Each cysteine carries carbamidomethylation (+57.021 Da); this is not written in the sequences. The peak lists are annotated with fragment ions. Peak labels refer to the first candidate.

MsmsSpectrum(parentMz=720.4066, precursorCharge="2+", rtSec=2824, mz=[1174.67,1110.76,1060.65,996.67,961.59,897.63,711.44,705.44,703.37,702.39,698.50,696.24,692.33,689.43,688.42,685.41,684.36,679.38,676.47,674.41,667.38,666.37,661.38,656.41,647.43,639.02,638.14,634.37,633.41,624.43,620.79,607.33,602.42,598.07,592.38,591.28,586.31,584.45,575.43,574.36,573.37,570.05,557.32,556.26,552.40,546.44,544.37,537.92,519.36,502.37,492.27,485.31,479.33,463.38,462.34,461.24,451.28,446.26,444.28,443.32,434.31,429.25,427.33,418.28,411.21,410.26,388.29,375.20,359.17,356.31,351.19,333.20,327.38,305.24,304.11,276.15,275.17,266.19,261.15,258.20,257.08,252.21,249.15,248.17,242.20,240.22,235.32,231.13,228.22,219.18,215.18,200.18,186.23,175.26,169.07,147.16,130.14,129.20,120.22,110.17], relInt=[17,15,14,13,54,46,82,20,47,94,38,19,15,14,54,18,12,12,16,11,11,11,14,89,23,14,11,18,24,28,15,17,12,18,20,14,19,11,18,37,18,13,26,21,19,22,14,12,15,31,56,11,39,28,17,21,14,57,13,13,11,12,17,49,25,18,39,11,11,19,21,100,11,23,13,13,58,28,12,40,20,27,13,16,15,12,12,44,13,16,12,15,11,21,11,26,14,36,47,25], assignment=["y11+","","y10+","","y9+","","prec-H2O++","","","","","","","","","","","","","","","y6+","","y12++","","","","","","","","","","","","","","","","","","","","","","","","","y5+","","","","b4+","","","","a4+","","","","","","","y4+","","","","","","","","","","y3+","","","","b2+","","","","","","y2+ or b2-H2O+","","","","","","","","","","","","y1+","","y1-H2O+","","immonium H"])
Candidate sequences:
  KHNVPVVM(ox)TLGTK, 99%
Calculated mass: 1438.7966 Da
Backbone bonds with an ion: 9 of 12
Measured neutral mass: 1438.799 Da

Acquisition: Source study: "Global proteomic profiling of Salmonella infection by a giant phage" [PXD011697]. The biological source of the sample is Salmonella phage SPN3US. The sample: material: cells; medium: M9CA medium with glucose. The peptides come from proteins digested with trypsin. Data were collected on Orbitrap Fusion Lumos. Fragments were measured at unit resolution, so match them within 0.5 m/z.